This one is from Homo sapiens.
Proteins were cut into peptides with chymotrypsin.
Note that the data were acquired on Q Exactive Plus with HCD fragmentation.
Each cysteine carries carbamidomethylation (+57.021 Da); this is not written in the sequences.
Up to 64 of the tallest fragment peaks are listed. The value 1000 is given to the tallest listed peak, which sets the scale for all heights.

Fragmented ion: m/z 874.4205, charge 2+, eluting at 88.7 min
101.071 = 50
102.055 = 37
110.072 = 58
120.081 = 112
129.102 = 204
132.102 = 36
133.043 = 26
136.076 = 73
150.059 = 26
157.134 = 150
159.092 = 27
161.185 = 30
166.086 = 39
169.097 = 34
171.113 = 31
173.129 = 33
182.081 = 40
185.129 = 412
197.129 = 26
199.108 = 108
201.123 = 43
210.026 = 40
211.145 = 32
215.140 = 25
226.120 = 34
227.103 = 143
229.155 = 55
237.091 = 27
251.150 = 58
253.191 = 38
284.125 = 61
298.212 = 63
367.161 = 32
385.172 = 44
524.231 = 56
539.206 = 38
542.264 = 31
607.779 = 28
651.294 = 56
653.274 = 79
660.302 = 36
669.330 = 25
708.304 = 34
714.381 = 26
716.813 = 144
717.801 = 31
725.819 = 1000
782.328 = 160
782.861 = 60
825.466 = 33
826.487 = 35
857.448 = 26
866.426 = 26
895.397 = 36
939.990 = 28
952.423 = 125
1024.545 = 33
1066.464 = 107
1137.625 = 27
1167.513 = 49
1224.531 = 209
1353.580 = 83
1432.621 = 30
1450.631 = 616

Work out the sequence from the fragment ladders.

The precursor, m/z 874.4205 with charge state 2+, has neutral mass 1746.826 Da.

The y series goes from the C-terminus, and its starting value is water plus a proton (19.018):
y1 150.059: +131.041 = M
y2 237.091: +87.032 = S
y4 524.231: +287.140 = possibly M + R, or T + W (order not shown)
y5 653.274: +129.043 = E
y7 895.397: +242.123 = possibly E + L/I, or K + N (order not shown)
y8 952.423: +57.026 = G
y9 1066.464: +114.041 = N
y10 1167.513: +101.049 = T
y11 1224.531: +57.018 = G
y12 1353.580: +129.049 = E
y13 1450.631: +97.051 = P
Spacing between the final y ion and MH+: 297.20 = an unread stretch

b ions read from the N-terminal end; the starting point is a proton (1.007):
b2 185.129: +184.122 = possibly A + L/I (order not shown)
b3 298.212: +113.083 = L/I

So far the sequence reads (184.122 Da)LPEGTNG(242.123 Da)E(287.140 Da)SM, with masses in place of the unread parts. Read L as L or I.

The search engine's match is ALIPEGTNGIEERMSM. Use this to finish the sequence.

Gap 184.122 -> AL (184.121)
Gap 242.123 -> IE (242.127)
Gap 287.140 -> RM (287.142)
Whole peptide: calculated 1746.828 Da, measured 1746.826.

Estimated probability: 99%
Assignments: 102.055 = immonium E; 150.059 = y1+; 157.134 = a2+; 171.113 = int. GI; 185.129 = b2+; 199.108 = int. PE-CO; 211.145 = int. IP; 227.103 = int. PE; 237.091 = y2+; 284.125 = int. PEG; 298.212 = b3+; 385.172 = int. PEGT; 524.231 = y4+; 653.274 = y5+; 716.813 = y13-H2O++; 725.819 = y13++; 895.397 = y7+; 952.423 = y8+; 1066.464 = y9+; 1167.513 = y10+; 1224.531 = y11+; 1353.580 = y12+; 1432.621 = y13-H2O+; 1450.631 = y13+